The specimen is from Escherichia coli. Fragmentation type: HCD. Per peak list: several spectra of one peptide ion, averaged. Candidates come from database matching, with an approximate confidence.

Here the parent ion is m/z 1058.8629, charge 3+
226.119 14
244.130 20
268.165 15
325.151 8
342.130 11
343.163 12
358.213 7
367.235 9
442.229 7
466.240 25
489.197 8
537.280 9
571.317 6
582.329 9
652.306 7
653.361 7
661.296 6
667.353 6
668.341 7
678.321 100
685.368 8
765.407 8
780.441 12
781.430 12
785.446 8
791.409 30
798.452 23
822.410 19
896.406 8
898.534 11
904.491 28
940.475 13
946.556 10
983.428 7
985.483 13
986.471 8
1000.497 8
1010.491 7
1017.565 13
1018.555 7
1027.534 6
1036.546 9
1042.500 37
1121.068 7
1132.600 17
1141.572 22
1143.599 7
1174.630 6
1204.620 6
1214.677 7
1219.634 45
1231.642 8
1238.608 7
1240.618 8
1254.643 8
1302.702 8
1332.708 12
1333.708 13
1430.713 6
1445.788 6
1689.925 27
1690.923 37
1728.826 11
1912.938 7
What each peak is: 678.321 y5 | 791.409 y6 | 904.491 y7 | 466.240 y3 | 244.130 internal ATA | 822.410 b15 2+ | 1132.600 y9 | 226.119 internal ATA-H2O | 1017.565 y8 | 1240.618 b23-NH3 2+ | 1000.497 y17 2+ | 1302.702 y11 | 1121.068 y19 2+ | 1912.938 y16 | 1018.555 y8 M+1 | 661.296 y5-NH3
Rank 1: TN(+0.98)VATADFIIQSPHFNDAVDILIPDYQR
Conf.: 0.90
PTMs: deamidation on N2
Formula: C143H216N36O46
Calculated mass: 3173.5669 Da
Protein match: Methylglyoxal synthase (mgsA, P0A731)
Location: 118-145
Residues the ladder does not order: T1-I9, I10-Q11, P13-F15, N16-D17, A18-V19, P24-D25, Y26-R28